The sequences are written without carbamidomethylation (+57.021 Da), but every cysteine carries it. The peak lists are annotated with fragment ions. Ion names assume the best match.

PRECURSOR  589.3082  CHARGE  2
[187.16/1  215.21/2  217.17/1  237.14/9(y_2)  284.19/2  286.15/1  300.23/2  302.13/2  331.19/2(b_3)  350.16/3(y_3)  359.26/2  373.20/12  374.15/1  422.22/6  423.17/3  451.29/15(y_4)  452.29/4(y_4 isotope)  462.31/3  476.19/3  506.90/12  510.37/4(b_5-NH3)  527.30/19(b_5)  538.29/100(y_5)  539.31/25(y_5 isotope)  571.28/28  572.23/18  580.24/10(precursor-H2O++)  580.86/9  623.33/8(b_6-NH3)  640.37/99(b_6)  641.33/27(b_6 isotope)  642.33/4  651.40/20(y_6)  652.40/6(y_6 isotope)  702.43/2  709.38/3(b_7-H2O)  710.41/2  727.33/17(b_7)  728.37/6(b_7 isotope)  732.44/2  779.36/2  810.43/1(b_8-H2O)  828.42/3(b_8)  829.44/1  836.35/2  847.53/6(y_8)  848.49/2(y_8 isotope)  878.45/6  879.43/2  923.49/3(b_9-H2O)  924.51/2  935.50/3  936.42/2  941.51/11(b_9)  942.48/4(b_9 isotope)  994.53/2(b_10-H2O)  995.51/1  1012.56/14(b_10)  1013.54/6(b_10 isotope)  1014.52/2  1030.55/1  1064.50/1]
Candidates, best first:
- SENPVLSTIAF (prob. 99%)
Calculated mass: 1176.6027 Da | Matched intensity: 75% | Backbone bonds with an ion: 7 of 10 | From protein: SWI/SNF complex subunit SWI3 (SWI3, P32591) | Protein positions: 603-613 | Termini: one end was not made by the enzyme | Residues whose order the peaks leave open: S1-N3, P4-V5

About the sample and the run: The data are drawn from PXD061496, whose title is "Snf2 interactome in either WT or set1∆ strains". The origin of the sample is Saccharomyces cerevisiae. Digestion was done with trypsin. The instrument used was Orbitrap Fusion. Fragment m/z values are accurate only to about 0.5.